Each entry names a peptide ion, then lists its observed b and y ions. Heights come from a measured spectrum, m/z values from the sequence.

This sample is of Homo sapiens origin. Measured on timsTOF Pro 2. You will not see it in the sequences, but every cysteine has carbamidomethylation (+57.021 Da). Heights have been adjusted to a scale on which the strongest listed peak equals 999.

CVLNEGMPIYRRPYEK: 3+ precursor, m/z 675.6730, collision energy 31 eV
260.11(493) (b2)
373.19(402) (b3)
487.23(310) (b4)
611.34(429) (y9(2+))
616.28(219) (b5)
673.30(128) (b6)
676.86(432) (y10(2+))
705.37(604) (y11(2+))
745.37(385) (b12(2+))
769.89(580) (y12(2+))
826.91(756) (y13(2+))
875.43(557) (b14(2+))
883.46(999) (y14(2+))
932.99(331) (y15(2+))
939.95(169) (b15(2+))

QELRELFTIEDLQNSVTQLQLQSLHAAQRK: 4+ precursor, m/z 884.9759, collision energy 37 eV
458.75(400) (b7(2+))
509.27(564) (b8(2+))
565.81(347) (b9(2+))
630.34(389) (b10(2+))
687.85(915) (b11(2+))
744.39(417) (b12(2+))
769.42(123) (b6)
808.42(515) (b13(2+))
811.46(494) (y14(2+))
860.99(330) (y15(2+))
865.44(456) (b14(2+))
904.51(508) (y16(2+))
910.52(154) (y8)
916.49(196) (b7)
961.53(999) (y17(2+))
1017.54(501) (b8)
1025.56(480) (y18(2+))
1073.04(210) (b18(2+))
1082.10(410) (y19(2+))
1129.59(526) (b19(2+))
1130.62(126) (b9)
1139.62(270) (y20(2+))
1193.62(301) (b20(2+))
1204.14(298) (y21(2+))
1260.68(414) (y22(2+))
1311.20(333) (y23(2+))
1374.69(175) (b11)
1487.77(179) (b12)

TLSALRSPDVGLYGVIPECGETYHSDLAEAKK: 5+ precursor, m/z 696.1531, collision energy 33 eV
275.21(145) (y2)
302.17(341) (b3)
499.77(480) (y9(2+))
520.79(323) (b10(2+))
546.32(374) (y5)
549.30(334) (b11(2+))
605.84(545) (b12(2+))
631.82(450) (y11(2+))
642.39(436) (b6)
659.41(283) (y6)
696.34(189) (y12(2+))
715.89(465) (b14(2+))
765.42(36) (b15(2+))
774.44(301) (y7)
804.87(80) (y14(2+))
861.47(283) (y8)
869.39(639) (y15(2+))
917.92(999) (y16(2+))
974.46(374) (y17(2+))
998.53(243) (y9)
1040.57(218) (b10)
1097.59(283) (b11)
1134.04(211) (y20(2+))
1161.59(65) (y10)
1210.68(203) (b12)
1373.74(254) (b13)
1430.76(36) (b14)

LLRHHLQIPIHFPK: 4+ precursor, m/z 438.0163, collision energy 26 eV
244.17(461) (y2)
329.20(479) (b5(2+))
383.28(128) (b3)
391.23(305) (y3)
449.77(971) (b7(2+))
506.31(999) (b8(2+))
520.34(579) (b4)
528.29(212) (y4)
554.84(402) (b9(2+))
611.38(430) (b10(2+))
641.38(250) (y5)
657.39(219) (b5)
679.91(305) (b11(2+))
738.43(260) (y6)
753.45(267) (b12(2+))
770.48(278) (b6)
851.51(191) (y7)
898.54(562) (b7)
1011.62(305) (b8)
1221.76(73) (b10)

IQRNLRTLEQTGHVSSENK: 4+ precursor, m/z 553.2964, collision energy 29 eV
261.16(38) (y2)
477.23(141) (y4)
564.26(272) (y5)
663.33(186) (y6)
677.38(55) (b11(2+))
705.89(999) (b12(2+))
715.35(248) (y13(2+))
774.42(183) (b13(2+))
800.39(241) (y7)
823.96(300) (b14(2+))
857.41(293) (y8)
958.46(162) (y9)
1215.56(238) (y11)